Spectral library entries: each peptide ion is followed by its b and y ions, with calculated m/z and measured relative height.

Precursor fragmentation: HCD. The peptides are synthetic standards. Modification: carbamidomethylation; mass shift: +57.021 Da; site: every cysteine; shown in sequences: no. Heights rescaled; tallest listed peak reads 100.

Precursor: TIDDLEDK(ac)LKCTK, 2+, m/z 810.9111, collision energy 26
#1 147.113, 6.0 (y1)
#2 215.139, 31.0 (b2)
#3 248.160, 14.0 (y2)
#4 330.166, 14.0 (b3)
#5 408.191, 41.0 (y3)
#6 445.193, 24.0 (b4)
#7 532.276, 4.0 (y8++)
#8 536.286, 32.0 (y4)
#9 558.277, 13.0 (b5)
#10 588.818, 30.0 (y9++)
#11 646.332, 45.0 (y10++)
#12 649.370, 19.0 (y5)
#13 687.320, 10.0 (b6)
#14 703.845, 100.0 (y11++)
#15 760.387, 14.0 (y12++)
#16 819.476, 32.0 (y6)
#17 934.503, 34.0 (y7)
#18 972.452, 5.0 (b8)
#19 1063.545, 53.0 (y8)
#20 1085.536, 11.0 (b9)
#21 1176.629, 22.0 (y9)
#22 1291.656, 17.0 (y10)
#23 1373.662, 6.0 (b11)
#24 1406.683, 71.0 (y11)
#25 1474.709, 5.0 (b12)

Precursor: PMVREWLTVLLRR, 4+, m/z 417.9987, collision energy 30
#1 175.119, 8.0 (y1)
#2 229.101, 2.0 (b2)
#3 242.639, 1.0 (b4++)
#4 279.198, 2.0 (y4++)
#5 328.732, 1.0 (y5++)
#6 379.256, 7.0 (y6++)
#7 400.200, 1.0 (b6++)
#8 435.798, 5.0 (y7++)
#9 444.304, 2.0 (y3)
#10 447.942, 3.0 (y10+++)
#11 456.742, 3.0 (b7++)
#12 480.965, 38.0 (y11+++)
#13 524.645, 100.0 (y12+++)
#14 528.837, 4.0 (y8++)
#15 557.388, 2.0 (y4)
#16 593.359, 4.0 (y9++)

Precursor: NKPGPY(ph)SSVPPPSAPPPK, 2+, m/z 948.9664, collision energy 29
#1 243.145, 1.0 (b2)
#2 244.166, 2.0 (y2)
#3 341.218, 11.0 (y3)
#4 397.219, 1.0 (b4)
#5 438.271, 52.0 (y4)
#6 509.308, 4.0 (y5)
#7 693.393, 3.0 (y7)
#8 750.860, 3.0 (y14++)
#9 790.446, 7.0 (y8)
#10 827.897, 100.0 (y16++)
#11 887.499, 63.0 (y9)
#12 891.945, 3.0 (y17++)
#13 986.567, 1.0 (y10)
#14 1010.434, 25.0 (b9)
#15 1107.487, 1.0 (b10)
#16 1160.631, 1.0 (y12)
#17 1459.662, 17.0 (b14)
#18 1500.713, 3.0 (y14)
#19 1556.714, 1.0 (b15)
#20 1654.788, 3.0 (y16)

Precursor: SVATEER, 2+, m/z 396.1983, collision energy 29
#1 175.119, 8.0 (y1)
#2 187.108, 23.0 (b2)
#3 258.145, 3.0 (b3)
#4 304.162, 14.0 (y2)
#5 433.204, 5.0 (y3)
#6 534.252, 17.0 (y4)
#7 605.289, 100.0 (y5)
#8 704.357, 1.0 (y6)